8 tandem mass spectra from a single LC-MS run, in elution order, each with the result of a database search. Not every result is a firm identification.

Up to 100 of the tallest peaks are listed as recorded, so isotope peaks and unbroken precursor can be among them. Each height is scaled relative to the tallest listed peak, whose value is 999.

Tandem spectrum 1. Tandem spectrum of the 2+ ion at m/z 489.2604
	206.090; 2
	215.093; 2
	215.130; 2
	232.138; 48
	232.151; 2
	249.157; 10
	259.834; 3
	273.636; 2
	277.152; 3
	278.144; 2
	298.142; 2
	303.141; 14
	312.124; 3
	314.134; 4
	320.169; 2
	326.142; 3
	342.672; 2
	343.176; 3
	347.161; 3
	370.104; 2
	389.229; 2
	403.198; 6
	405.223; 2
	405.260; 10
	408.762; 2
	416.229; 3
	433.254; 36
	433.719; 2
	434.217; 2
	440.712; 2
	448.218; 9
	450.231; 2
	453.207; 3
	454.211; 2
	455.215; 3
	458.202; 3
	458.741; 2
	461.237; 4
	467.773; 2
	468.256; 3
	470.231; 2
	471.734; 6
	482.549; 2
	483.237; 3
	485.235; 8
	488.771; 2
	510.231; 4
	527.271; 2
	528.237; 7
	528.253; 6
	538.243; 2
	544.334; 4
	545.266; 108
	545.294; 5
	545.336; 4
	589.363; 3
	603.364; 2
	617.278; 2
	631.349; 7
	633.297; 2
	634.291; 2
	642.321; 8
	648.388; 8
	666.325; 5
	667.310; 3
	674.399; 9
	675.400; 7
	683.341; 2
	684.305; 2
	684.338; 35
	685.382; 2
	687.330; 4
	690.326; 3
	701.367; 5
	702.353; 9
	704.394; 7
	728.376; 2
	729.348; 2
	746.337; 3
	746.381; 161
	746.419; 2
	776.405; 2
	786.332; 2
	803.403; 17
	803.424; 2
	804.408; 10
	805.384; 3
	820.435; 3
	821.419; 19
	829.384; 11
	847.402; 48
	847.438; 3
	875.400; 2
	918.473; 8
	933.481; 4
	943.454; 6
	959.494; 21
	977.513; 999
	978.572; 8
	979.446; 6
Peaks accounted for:
232.138 y(2)
448.218 y(4)
545.266 y(5)
701.367 y(6)
277.152 b(2)
433.254 b(3)
631.349 b(5)
746.381 b(6)
803.403 b(7)
528.237 y(5)-NH3
684.338 y(6)-NH3
342.672 y(6)-NH3^2
847.402 y(7)-NH3
416.229 b(3)-NH3
728.376 b(6)-H2O
729.348 b(6)-NH3
249.157 a(2)
405.260 a(3)
603.364 a(5)
977.513 parent
314.134 internal PTD
470.231 internal RPTD
804.408 b(7) M+1
Best match: LYRPTDGR
Match confidence: leaning, 80%

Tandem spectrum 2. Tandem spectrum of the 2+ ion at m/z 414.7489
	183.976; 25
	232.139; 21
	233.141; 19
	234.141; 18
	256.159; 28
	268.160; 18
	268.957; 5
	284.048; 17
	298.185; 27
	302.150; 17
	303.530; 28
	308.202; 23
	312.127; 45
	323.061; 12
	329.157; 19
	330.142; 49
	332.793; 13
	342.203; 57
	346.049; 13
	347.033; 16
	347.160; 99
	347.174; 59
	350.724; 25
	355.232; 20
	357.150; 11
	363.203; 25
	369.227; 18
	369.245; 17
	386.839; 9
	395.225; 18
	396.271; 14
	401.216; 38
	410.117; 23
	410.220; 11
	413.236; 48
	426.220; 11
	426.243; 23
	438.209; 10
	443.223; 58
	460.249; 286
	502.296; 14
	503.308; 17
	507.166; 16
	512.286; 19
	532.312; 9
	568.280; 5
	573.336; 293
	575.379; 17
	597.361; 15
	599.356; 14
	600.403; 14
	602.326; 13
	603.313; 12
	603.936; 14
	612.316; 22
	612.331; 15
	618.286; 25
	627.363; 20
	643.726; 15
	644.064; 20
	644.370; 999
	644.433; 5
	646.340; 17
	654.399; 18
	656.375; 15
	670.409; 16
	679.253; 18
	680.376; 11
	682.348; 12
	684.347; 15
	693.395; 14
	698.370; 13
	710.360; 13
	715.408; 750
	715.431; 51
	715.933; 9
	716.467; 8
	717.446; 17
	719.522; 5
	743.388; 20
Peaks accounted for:
232.139 y(2)
347.174 y(3)
460.249 y(4)
573.336 y(5)
644.370 y(6)
715.408 y(7)
369.245 b(4)
597.361 b(6)
329.157 y(3)-H2O
330.142 y(3)-NH3
443.223 y(4)-NH3
698.370 y(7)-NH3
342.203 internal LLD
413.236 internal ALLD
Best match: IAALLDGR
Match confidence: confident, 99%
Bond coverage: 6 of 7; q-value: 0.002

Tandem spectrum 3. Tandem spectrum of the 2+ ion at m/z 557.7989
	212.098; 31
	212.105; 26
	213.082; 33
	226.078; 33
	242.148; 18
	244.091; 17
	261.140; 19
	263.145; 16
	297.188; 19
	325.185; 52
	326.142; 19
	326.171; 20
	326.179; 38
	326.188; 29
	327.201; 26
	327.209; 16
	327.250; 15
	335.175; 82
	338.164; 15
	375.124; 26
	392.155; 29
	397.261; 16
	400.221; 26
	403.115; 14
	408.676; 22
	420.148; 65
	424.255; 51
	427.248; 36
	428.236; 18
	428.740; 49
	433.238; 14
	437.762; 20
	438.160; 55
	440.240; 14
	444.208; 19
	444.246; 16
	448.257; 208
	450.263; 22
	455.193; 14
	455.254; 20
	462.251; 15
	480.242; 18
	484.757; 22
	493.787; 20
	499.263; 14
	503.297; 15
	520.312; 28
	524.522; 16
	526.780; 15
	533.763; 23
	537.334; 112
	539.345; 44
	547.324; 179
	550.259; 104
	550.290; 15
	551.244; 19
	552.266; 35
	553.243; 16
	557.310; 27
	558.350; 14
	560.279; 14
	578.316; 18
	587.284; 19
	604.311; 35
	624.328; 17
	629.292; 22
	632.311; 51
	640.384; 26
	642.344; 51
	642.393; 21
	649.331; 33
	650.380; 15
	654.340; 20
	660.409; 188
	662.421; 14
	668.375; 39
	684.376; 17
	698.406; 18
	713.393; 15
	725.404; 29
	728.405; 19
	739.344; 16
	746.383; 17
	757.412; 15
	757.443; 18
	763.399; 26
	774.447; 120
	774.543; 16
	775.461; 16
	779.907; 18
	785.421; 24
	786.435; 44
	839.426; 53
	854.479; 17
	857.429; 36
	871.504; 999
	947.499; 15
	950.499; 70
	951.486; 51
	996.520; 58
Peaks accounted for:
335.175 y(3)
448.257 y(4)
547.324 y(5)
660.409 y(6)
774.447 y(7)
871.504 y(8)
244.091 b(2)
455.193 b(4)
854.479 y(8)-NH3
484.757 y(9)-NH3^2
226.078 b(2)-H2O
438.160 b(4)-NH3
550.259 b(5)-H2O
551.244 b(5)-NH3
649.331 b(6)-H2O
763.399 b(7)-NH3
325.185 internal PNL
326.142 internal NPN
327.201 internal NLV
424.255 internal PNLV
537.334 internal PNLVL
668.375 internal PNLVLM
Best match: ENPNLVLMGK
Match confidence: confident, 99%
Bond coverage: 6 of 9; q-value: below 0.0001

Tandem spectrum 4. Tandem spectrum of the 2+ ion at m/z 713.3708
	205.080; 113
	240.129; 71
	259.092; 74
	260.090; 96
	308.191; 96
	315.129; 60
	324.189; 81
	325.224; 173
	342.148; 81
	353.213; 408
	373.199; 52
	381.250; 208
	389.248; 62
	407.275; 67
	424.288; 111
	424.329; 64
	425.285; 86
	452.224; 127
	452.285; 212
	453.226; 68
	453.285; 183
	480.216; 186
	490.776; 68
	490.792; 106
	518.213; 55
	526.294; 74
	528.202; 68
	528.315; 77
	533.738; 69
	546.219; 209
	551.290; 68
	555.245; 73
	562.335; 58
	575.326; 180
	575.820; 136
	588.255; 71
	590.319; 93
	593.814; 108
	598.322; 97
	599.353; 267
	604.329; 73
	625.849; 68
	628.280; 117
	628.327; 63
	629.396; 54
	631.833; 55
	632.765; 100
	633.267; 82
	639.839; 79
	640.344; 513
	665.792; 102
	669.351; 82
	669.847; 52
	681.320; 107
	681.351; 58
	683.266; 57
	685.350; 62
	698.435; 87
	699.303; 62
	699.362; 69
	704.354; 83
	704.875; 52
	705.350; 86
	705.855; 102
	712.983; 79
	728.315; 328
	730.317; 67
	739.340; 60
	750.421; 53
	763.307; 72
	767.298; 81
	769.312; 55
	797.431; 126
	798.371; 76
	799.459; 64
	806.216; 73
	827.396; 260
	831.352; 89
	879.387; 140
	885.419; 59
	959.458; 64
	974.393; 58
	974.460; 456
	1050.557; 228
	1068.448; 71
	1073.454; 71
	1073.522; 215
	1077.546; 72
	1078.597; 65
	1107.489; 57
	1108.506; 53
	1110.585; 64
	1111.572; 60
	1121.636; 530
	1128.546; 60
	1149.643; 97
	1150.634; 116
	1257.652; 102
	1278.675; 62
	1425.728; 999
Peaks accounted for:
728.315 y(6)
827.396 y(7)
974.460 y(8)
1073.522 y(9)
593.814 y(10)^2
1257.652 y(11)
240.129 b(3)
353.213 b(4)
452.285 b(5)
599.353 b(6)
698.435 b(7)
799.459 b(8)
1050.557 b(10)
1149.643 b(11)
575.326 b(11)^2
1278.675 b(12)
639.839 b(12)^2
259.092 y(2)-H2O
669.351 y(12)-NH3^2
325.224 a(4)
424.288 a(5)
1121.636 a(11)
704.354 parent-H2O^2
1425.728 parent
381.250 internal PALV
452.224 internal VTHN
480.216 internal HNVE
528.315 internal PALVF
453.226 internal VTHN M+1
669.847 y(12)-NH3^2 M+1
Best match: APALVFVTHNVEE
Match confidence: confident, 99%
Bond coverage: 10 of 12; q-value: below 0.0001

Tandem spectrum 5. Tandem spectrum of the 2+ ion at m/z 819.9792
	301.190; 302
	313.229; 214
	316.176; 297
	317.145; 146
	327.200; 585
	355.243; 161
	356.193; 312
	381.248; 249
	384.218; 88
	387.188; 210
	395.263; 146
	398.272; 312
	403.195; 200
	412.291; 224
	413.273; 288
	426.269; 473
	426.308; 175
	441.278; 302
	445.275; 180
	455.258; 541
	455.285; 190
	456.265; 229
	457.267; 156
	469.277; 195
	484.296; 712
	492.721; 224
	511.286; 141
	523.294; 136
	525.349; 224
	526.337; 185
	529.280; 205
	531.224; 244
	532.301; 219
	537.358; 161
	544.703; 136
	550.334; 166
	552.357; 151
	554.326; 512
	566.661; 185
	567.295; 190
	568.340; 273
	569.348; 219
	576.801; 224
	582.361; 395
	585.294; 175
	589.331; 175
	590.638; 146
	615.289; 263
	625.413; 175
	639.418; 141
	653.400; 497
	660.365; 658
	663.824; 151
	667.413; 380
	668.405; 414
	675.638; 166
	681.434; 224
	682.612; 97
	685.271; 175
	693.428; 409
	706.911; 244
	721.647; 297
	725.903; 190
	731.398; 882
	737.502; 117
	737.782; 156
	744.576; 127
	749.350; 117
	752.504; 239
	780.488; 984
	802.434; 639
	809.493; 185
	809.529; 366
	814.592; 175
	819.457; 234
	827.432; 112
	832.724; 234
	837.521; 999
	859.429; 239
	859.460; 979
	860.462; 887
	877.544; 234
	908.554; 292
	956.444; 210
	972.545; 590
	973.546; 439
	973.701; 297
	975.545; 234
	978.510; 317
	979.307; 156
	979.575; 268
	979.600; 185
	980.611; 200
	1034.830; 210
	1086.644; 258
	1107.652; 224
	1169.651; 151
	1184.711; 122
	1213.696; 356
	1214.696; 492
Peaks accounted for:
445.275 y(4)
532.301 y(5)
589.331 y(6)
660.365 y(7)
731.398 y(8)
802.434 y(9)
859.460 y(10)
972.545 y(11)
1213.696 y(14)
327.200 b(4)
426.269 b(5)
554.326 b(7)
667.413 b(8)
780.488 b(9)
837.521 b(10)
908.554 b(11)
979.600 b(12)
1107.652 b(14)
398.272 a(5)
639.418 a(8)
752.504 a(9)
860.462 y(10) M+1
973.546 y(11) M+1
980.611 b(12) M+1
1214.696 y(14) M+1
Best match: VGAVVGALLGAAAGSNLAK
Match confidence: confident, 99%
Bond coverage: 11 of 18; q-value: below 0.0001

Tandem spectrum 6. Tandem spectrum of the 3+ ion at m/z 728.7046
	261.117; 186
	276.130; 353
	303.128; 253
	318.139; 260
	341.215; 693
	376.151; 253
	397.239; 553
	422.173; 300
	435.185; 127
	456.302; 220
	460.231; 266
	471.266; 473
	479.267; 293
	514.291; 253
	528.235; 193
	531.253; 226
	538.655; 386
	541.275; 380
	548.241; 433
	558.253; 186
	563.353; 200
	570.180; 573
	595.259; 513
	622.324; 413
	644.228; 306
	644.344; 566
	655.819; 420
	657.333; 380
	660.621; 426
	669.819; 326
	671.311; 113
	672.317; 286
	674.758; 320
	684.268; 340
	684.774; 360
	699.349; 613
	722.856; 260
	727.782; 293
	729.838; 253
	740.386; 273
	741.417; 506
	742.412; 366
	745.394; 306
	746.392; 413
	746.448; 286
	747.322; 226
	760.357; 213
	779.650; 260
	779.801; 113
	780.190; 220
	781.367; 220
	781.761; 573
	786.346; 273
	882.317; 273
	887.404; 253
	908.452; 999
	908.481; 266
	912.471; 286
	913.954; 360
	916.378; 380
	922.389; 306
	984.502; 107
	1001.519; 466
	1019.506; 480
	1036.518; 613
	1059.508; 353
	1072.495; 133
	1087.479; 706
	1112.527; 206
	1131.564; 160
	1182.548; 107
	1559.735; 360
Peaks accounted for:
460.231 y(5)
531.253 y(6)
644.344 y(7)
745.394 y(8)
908.452 y(9)
1036.518 y(10)
341.215 b(3)
741.417 b(7)
1001.519 b(9)
1019.506 y(10)-NH3
913.954 y(17)-NH3^2
984.502 b(9)-NH3
1131.564 b(10)-NH3
376.151 internal DPY
Best match: NIIITADPYFQYTLANGGGR
Match confidence: fairly confident, 90%
Bond coverage: 9 of 19; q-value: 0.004

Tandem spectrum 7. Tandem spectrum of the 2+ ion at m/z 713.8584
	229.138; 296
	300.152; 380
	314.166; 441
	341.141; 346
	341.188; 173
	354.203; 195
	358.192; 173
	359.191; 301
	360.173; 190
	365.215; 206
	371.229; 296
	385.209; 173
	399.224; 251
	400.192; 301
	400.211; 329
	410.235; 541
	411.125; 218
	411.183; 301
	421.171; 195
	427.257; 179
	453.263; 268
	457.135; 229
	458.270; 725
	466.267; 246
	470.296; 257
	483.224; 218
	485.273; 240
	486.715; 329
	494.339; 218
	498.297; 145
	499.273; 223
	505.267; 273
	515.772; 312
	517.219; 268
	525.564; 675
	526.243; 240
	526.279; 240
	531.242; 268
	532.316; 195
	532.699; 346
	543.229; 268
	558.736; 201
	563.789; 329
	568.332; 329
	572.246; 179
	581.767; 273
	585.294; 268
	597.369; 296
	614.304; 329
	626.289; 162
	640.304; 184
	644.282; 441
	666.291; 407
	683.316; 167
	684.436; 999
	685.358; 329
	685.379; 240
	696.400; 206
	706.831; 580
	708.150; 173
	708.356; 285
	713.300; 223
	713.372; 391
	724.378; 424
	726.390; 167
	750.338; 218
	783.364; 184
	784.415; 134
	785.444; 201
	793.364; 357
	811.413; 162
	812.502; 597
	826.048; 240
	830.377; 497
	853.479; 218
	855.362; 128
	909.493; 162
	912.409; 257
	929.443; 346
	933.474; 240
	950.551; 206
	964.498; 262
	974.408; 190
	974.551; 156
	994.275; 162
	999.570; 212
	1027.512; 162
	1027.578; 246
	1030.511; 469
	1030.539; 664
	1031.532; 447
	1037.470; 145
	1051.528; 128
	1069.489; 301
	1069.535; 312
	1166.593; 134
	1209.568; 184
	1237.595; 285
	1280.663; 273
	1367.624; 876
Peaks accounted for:
358.192 y(3)
644.282 y(6)
830.377 y(7)
929.443 y(8)
300.152 b(3)
399.224 b(4)
498.297 b(5)
597.369 b(6)
1069.535 b(10)
1166.593 b(11)
626.289 y(6)-H2O
912.409 y(8)-NH3
1051.528 b(10)-H2O
371.229 a(4)
Best match: LADVVVWNGDPLE
Match confidence: leaning, 80%

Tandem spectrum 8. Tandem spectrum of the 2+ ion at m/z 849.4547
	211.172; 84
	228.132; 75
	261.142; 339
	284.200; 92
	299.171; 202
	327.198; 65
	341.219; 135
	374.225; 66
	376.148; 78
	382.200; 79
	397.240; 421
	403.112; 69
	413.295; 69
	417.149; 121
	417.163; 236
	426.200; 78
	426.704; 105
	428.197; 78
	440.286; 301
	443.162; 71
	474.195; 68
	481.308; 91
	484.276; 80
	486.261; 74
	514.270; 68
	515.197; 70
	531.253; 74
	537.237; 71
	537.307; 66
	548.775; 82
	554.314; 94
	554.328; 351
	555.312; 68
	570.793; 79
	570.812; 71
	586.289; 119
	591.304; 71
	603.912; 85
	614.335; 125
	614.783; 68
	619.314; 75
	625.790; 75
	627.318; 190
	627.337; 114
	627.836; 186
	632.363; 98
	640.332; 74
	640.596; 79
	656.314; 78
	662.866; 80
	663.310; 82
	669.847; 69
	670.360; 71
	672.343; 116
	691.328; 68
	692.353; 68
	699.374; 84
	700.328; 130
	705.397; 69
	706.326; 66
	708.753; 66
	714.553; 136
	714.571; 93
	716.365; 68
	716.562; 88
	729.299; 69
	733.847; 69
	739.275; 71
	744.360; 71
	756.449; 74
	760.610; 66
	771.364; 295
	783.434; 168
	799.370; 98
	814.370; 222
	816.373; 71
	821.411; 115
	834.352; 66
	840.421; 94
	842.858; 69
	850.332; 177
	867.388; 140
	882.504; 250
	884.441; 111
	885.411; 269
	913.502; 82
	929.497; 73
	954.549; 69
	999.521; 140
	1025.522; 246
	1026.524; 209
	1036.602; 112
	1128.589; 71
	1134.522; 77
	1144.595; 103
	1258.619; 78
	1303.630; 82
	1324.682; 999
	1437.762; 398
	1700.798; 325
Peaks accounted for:
261.142 y(2)
374.225 y(3)
1144.595 y(10)
1258.619 y(11)
284.200 b(3)
341.219 b(4)
440.286 b(5)
554.328 b(6)
1324.682 b(13)
1437.762 b(14)
537.307 b(6)-NH3
228.132 internal AVG
299.171 internal LNA
376.148 internal PYD
586.289 internal PPYDL
700.328 internal PPYDLN
Best match: IAVGVNPPYDLNAIIE
Match confidence: leaning, 65%

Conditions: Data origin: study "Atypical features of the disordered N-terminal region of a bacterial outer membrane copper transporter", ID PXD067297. organism=Caulobacter vibrioides NA1000. Recorded for this sample: strain: NA1000; medium: PYE. The enzyme used for digestion was trypsin. Mass spectrometer: timsTOF Pro.